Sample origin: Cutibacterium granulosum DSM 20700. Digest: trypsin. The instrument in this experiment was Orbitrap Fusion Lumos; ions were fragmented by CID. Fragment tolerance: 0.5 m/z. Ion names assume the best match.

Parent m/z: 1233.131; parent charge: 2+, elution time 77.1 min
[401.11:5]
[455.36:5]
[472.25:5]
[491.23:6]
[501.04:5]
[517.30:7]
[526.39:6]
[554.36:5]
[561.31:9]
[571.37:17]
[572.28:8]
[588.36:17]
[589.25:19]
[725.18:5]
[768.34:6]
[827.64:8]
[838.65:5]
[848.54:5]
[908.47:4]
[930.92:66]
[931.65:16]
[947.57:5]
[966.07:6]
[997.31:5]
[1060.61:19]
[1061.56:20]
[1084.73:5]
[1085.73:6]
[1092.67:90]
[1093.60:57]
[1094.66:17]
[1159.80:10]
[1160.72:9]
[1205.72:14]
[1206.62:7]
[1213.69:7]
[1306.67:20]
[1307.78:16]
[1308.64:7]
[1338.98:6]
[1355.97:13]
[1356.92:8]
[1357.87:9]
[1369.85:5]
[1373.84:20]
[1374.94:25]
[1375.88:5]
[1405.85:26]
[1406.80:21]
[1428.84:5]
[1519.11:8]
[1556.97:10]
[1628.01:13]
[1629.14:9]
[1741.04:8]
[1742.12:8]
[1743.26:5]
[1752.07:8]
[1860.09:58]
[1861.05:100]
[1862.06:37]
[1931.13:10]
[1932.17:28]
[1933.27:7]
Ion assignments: 491.23 y(4); 848.54 y(7); 1092.67 y(9); 1205.72 y(10); 1306.67 y(11); 1405.85 y(12); 1860.09 y(16); 930.92 y(16)++; 1931.13 y(17); 966.07 y(17)++; 947.57 b(9); 1060.61 b(10); 1159.80 b(11); 1373.84 b(13); 517.30 b(5)-H2O; 1355.97 b(13)-H2O; 588.36 b(6)-H2O or y(5)-H2O; 589.25 b(6)-NH3 or y(5)-NH3; 1093.60 y(9) 13C; 1206.62 y(10) 13C; 1307.78 y(11) 13C; 1406.80 y(12) 13C
Top candidate: GNYTVAPPFIVTLPFNQDGTWK (prob. 90%)
PTMs: none | Monoisotopic mass: 2464.2427 Da | Intensity explained: 51% | Stretches of unproven order: G1-V5, P7-F9, P14-F15, N16-D18, G19-K22